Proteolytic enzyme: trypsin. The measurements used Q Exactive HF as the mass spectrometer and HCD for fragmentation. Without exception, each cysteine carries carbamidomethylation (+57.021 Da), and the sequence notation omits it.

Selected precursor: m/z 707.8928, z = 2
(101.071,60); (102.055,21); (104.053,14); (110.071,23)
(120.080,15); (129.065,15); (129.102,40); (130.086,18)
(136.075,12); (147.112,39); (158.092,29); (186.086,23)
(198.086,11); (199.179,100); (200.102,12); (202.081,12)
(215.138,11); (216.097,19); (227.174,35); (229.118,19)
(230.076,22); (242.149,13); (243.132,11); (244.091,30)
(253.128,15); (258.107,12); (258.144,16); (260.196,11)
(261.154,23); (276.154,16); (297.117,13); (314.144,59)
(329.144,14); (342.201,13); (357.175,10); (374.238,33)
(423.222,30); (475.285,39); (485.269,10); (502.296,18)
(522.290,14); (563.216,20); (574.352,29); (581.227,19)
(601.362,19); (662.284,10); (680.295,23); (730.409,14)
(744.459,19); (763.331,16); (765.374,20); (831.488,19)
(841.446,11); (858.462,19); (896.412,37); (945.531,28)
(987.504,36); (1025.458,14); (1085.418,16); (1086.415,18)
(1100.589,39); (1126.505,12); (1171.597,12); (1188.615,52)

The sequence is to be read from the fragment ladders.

Precursor (2+) at m/z 707.8928: neutral mass 1413.771 Da.

Reading the y ions from the C-terminus, with water plus a proton (19.018) as the start:
y1 147.112: +128.094 = K
y2 261.154: +114.042 = N
y3 374.238: +113.084 = L/I
y4 475.285: +101.047 = T
y5 574.352: +99.067 = V
y7 744.459: +170.107 = tentatively A + V, or G + L/I, order unknown
y8 831.488: +87.029 = S
y9 945.531: +114.043 = N
y11 1188.615: +243.084 = tentatively D + Q, or E + N, or G + W, order unknown
The gap from the last y ion to the whole peptide (MH+) is 226.16, which corresponds to a gap consistent with L/I + L/I

Take a proton (1.007) as the start and read the b series from the N-terminus:
b2 227.174: +226.167 = a gap consistent with L/I + L/I
b3 342.201: +115.027 = D

From b 342.201, y 945.531 and the neutral mass: 128.05 = Q

Partial sequence: <226.167>DQNS<170.107>VTLNK. Leu and Ile weigh the same, so both are written L.

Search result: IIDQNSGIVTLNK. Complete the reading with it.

The gap of 226.167 is II, calculated 226.168.
The gap of 170.107 is GI, calculated 170.106.
Calculated mass 1413.783 Da; observed 1413.771 Da.

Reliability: secure
Explained peaks: a2 = 199.179 | imm. Q = 101.071 | y11 = 1188.615 | y1-H2O = 129.102 | y1 = 147.112 | y4 = 475.285 | b2 = 227.174 | y3 = 374.238 | y5 = 574.352 | y9 = 945.531 | y2 = 261.154 | y8 = 831.488 | y7 = 744.459 | y1-NH3 = 130.086 | SGI internal = 258.144 | b3 = 342.201 | y11-NH3 = 1171.597 | IDQ internal = 357.175